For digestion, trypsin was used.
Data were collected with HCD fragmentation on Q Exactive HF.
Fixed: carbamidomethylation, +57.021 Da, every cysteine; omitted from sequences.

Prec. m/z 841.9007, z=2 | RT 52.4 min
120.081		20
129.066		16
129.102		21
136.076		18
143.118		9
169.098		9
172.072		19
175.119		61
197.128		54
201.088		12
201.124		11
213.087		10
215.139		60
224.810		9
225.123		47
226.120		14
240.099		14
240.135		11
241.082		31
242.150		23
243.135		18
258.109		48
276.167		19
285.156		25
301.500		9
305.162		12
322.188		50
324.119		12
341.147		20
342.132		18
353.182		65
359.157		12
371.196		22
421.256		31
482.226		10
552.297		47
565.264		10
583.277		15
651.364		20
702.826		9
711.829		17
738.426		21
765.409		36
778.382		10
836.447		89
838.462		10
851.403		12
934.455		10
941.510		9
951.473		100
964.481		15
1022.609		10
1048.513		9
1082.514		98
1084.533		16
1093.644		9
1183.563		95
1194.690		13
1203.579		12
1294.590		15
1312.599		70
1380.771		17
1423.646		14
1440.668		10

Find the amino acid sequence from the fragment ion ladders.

A precursor at m/z 841.9007 with charge 2+ means a neutral mass of 1681.787 Da.

y-ion ladder, read starting at the C-terminus, from H2O plus a proton (19.018):
y1 175.119: +156.101 = R
y2 322.188: +147.069 = F
y3 421.256: +99.068 = V
y4 552.297: +131.041 = M
y5 651.364: +99.067 = V
y6 765.409: +114.045 = N
y7 836.447: +71.038 = A
y8 951.473: +115.026 = D
y9 1082.514: +131.041 = M
y10 1183.563: +101.049 = T
y11 1312.599: +129.036 = E
y12 1440.668: +128.069 = Q
Intact peptide (MH+) less the final y ion: 242.13 = possibly E + L/I, or K + N (order not shown)

b ions read from the N-terminal end; the starting point is a proton (1.007):
b2 243.135: +242.128 = possibly E + L/I, or K + N (order not shown)
b3 371.196: +128.061 = Q

These steps get as far as [242.128 Da]QETMDANVMVFR, leaving the gaps open.

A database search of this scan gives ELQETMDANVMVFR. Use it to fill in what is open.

- EL: calculated 242.127, observed 242.128
Calculated mass 1681.780 Da; observed 1681.787 Da.

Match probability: 0.99
Assigned peaks: 120.081 [imm. F], 175.119 [y1], 215.139 [a2], 225.123 [b2-H2O], 240.099 [internal QE-H2O], 242.150 [internal LQ], 243.135 [b2], 258.109 [internal QE], 305.162 [y2-NH3], 322.188 [y2], 341.147 [internal QET-H2O], 353.182 [b3-H2O], 359.157 [internal QET], 371.196 [b3], 421.256 [y3], 482.226 [b4-H2O], 552.297 [y4], 583.277 [b5-H2O], 651.364 [y5], 711.829 [y12-H2O^2], 765.409 [y6], 836.447 [y7], 934.455 [y8-NH3], 951.473 [y8], 1082.514 [y9], 1183.563 [y10], 1294.590 [y11-H2O], 1312.599 [y11], 1423.646 [y12-NH3], 1440.668 [y12]
Another precursor seems to contribute: NGLEVDSNTIVWTAGVKPNPALAR/3 at m/z 841.45, with 172.072 [b2], 285.156 [b3], 738.426 [y7], 1022.609 [y10], 1093.644 [y11], 1194.690 [y12], 1380.771 [y13]